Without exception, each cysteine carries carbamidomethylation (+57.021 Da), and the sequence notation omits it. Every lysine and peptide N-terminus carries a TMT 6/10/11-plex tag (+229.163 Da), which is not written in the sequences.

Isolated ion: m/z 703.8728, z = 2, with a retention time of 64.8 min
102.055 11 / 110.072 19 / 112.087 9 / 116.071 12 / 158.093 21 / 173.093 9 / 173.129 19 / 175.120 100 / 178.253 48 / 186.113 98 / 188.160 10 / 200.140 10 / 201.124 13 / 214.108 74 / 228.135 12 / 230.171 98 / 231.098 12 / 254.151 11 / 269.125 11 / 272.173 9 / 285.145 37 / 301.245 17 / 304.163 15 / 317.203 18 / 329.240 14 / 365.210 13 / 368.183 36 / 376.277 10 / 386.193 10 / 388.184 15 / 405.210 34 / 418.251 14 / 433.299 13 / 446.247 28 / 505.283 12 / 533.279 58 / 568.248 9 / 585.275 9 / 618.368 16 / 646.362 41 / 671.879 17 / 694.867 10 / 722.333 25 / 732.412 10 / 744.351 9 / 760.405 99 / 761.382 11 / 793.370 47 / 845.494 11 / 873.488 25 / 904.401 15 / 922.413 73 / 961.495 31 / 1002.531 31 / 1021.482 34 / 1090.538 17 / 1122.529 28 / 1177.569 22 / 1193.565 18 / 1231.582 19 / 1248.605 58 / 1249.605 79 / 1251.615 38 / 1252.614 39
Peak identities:
175.120	y1
304.163	y2
405.210	y3
761.382	y6
961.495	y8
1090.538	y9
317.203	b1
446.247	b2
533.279	b3
646.362	b4
760.405	b5
873.488	b6
1002.531	b7
158.093	y1-NH3
388.184	y3-NH3
744.351	y6-NH3
418.251	a2
505.283	a3
618.368	a4
732.412	a5
845.494	a6
694.867	precursor-H2O++
102.055	imm E
112.087	imm R-NH3
230.171	intact tag
Best candidate: SESINIETER 0.99
Mods: only the fixed ones
Formula: C55[13C]4H100N15[15N]O23
Monoisotopic mass: 1405.7252 Da
Precursor error: +4.2 ppm
Bonds covered: 9 of 9
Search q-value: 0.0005
Protein: Aspartate-semialdehyde dehydrogenase (asd, B8FQZ0)
Protein positions: 240-249
Precursor neutral mass: 1405.731 Da
Stretches of unproven order: none

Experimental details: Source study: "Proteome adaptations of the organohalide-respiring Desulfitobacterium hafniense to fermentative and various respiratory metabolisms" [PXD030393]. Origin (species): Desulfitobacterium hafniense DCB-2. Conditions of this sample: strain: DCB-2; material: cells; extract: OFF-Gel peptide fraction; fraction: 01. Digestion enzyme: trypsin. Mass spectrometer Orbitrap Fusion Lumos, fragmentation HCD.